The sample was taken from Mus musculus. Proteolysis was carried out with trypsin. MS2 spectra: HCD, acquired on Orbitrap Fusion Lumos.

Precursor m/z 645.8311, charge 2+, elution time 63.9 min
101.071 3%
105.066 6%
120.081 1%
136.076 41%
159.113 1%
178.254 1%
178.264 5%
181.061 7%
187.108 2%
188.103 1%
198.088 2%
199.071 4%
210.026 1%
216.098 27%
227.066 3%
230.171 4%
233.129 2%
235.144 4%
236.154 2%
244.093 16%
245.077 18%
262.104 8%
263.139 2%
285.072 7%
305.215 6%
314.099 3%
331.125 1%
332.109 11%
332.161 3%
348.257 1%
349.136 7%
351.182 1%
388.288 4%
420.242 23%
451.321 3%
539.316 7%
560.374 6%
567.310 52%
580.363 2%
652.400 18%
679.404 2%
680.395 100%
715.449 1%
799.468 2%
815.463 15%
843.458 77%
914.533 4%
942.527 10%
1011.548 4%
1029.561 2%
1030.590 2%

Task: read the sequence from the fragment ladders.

The precursor at m/z 645.8311, charge 2+, has a neutral mass of 1289.648 Da.

The b series goes from the N-terminus, and its starting value is a proton (1.007):
b1 420.242: +419.235 = D with the terminal +304.21
b2 567.310: +147.068 = F
b3 680.395: +113.085 = L/I
b4 843.458: +163.063 = Y
b5 942.527: +99.069 = V
b6 1029.561: +87.034 = S
From the last b ion to the whole peptide (MH+ - H2O): 243.08 = a gap that could be D + Q, or E + N, or G + W

From these steps alone: (+304.21)-DFLYVS<gap 243.08>. L = Leu or Ile.

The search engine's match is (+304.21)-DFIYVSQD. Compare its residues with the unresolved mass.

243.08 Da is QD, whose residues add up to 243.086.
Total: 1289.646 Da calculated, 1289.648 Da from the precursor.

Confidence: firm
Ion assignments: 101.071 -> imm Q; 120.081 -> imm F; 136.076 -> imm Y; 159.113 -> int. VS-CO; 187.108 -> int. VS; 188.103 -> int. SQ-CO; 198.088 -> int. SQ-H2O; 216.098 -> int. SQ; 235.144 -> int. YV-CO; 244.093 -> y2-H2O; 245.077 -> y2-NH3; 262.104 -> y2; 263.139 -> int. YV; 305.215 -> cleaved tag; 331.125 -> y3-H2O; 332.109 -> y3-NH3; 349.136 -> y3; 420.242 -> b1; 539.316 -> a2; 567.310 -> b2; 652.400 -> a3; 680.395 -> b3; 815.463 -> a4; 843.458 -> b4; 914.533 -> a5; 942.527 -> b5; 1011.548 -> b6-H2O; 1029.561 -> b6